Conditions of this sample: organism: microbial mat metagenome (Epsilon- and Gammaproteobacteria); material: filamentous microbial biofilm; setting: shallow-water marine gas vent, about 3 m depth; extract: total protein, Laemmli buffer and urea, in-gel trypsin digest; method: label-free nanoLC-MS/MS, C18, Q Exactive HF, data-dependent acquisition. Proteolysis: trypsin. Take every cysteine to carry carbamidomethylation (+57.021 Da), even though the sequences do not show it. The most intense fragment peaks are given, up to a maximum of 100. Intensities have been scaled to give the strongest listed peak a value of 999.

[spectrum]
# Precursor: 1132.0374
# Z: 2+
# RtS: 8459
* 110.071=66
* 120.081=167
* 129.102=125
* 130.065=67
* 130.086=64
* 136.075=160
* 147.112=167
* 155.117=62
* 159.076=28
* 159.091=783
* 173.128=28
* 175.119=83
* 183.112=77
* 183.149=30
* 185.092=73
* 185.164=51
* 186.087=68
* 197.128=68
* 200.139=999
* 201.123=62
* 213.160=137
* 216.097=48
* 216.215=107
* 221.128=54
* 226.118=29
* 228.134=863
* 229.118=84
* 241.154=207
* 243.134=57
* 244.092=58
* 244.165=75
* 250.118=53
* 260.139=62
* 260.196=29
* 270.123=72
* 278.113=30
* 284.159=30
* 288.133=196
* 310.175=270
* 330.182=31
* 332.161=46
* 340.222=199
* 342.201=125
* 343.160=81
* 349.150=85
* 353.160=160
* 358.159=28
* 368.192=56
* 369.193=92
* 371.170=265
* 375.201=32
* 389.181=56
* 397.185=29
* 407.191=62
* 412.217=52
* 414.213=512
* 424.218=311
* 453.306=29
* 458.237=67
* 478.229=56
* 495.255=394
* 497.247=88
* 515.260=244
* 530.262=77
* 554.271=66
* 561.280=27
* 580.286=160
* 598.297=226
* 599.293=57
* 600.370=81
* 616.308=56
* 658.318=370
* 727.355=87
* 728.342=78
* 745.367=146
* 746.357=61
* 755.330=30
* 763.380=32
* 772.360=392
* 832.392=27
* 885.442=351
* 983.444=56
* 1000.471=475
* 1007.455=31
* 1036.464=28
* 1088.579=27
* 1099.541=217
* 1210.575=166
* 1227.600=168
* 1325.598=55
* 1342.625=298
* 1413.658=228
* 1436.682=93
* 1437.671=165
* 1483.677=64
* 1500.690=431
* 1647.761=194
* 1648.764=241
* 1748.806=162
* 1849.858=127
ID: NIWTTFSADQVDLNYANYK (confident, 99%)
Modifications: none; Precursor error: +0.4 ppm; Intensity explained: 77%; Cleavages seen: 17 of 18; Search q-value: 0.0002; Neutral mass: 2262.060 Da
Fragment annotation: y1 = 147.112 | y2 = 310.175 | y3 = 424.218 | y4 = 495.255 | y5 = 658.318 | y6 = 772.360 | y7 = 885.442 | y8 = 1000.471 | y9 = 1099.541 | y10 = 1227.600 | y11 = 1342.625 | y12 = 1413.658 | y13 = 1500.690 | y14 = 1647.761 | y15 = 1748.806 | y16 = 1849.858 | b2 = 228.134 | b3 = 414.213 | b4 = 515.260 | b5 = 616.308 | b6 = 763.380 | b9 = 1036.464 | y1-18 = 129.102 | y1-17 = 130.086 | y3-17 = 407.191 | y4-17 = 478.229 | y6-17 = 755.330 | y8-17 = 983.444 | y10-17 = 1210.575 | y11-17 = 1325.598 | y13-17 = 1483.677 | b3-17 = 397.185 | b4-18 = 497.247 | b5-18 = 598.297 | b6-18 = 745.367 | b7-18 = 832.392 | a2 = 200.139 | int. SA = 159.076 | int. AN = 186.087 | int. DL-28 = 201.123 | int. DQ-28 = 216.097 | int. DL = 229.118 | int. DQ = 244.092 | int. NY-28 = 250.118 | int. WT-28 = 260.139 | int. WT-18 = 270.123 | int. NY = 278.113 | int. WT = 288.133 | int. DQV = 343.160 | int. NYA = 349.150 | int. WTT-18 = 371.170 | int. WTT = 389.181 | imm(F) = 120.081 | imm(Y) = 136.075 | imm(W) = 159.091 | y14 M+1 = 1648.764